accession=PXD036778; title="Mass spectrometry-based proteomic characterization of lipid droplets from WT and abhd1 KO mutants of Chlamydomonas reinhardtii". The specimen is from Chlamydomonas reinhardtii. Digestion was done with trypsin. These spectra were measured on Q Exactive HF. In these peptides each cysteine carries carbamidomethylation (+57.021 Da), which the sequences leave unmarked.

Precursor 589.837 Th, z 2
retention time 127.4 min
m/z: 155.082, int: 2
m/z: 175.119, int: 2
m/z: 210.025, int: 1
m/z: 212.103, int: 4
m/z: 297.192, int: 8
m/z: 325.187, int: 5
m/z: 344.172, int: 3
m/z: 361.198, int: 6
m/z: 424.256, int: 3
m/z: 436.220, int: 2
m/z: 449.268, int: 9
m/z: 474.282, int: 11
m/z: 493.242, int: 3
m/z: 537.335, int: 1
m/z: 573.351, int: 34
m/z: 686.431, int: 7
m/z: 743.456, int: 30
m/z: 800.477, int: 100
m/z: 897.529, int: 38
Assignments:
- 175.12: y1 +R
- 361.20: y2 +W
- 474.28: y3 +I
- 573.35: y4 +V
- 686.43: y5 +I
- 743.46: y6 +G
- 800.48: y7 +G
- 897.53: y8 +P
- 449.27: y8++
- 436.22: b5
- 493.24: b6 +G
- 344.17: y2-NH3
- 155.08: int(PG)
- 212.10: int(PGG)
- 325.19: int(VAPG)
- 424.26: int(PGGIV)
- 537.34: int(PGGIVI)
Candidate peptides:
1) (pyro)-QVAPGGIVIWR (confident, 99%)
PTMs: cyclisation to pyroglutamate on the N-terminus; Monoisotopic mass: 1177.6608 Da; Explained intensity: 97%; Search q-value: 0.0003; From protein: Betaine lipid synthase (BTA1, Q6DN05); Location: 605-615